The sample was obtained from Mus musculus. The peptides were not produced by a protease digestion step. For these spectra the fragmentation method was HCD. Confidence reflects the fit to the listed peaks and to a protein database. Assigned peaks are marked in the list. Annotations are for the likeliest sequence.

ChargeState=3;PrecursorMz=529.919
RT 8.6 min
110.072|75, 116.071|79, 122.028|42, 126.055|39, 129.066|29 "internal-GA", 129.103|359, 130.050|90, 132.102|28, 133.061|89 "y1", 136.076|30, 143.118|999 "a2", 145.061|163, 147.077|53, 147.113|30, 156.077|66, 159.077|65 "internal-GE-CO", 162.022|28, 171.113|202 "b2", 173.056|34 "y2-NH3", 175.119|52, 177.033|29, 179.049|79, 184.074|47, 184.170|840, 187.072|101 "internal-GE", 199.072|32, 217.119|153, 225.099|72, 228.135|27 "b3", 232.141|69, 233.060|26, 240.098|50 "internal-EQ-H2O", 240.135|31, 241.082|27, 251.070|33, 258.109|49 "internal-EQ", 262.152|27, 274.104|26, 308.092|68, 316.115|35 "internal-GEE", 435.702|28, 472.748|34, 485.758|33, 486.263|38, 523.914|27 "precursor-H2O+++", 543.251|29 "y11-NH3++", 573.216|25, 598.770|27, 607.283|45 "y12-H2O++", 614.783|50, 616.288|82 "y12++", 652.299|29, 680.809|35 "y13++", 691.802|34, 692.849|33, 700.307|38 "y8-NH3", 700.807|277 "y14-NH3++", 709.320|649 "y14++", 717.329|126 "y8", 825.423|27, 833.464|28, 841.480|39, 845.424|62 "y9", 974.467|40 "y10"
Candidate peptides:
- GLGEEQEKGARGGEGN [0.90]
Elemental formula: C62H102N22O27; Calculated mass: 1586.7285 Da; Bond coverage: 7 of 15; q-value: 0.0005; Taxon: Mus musculus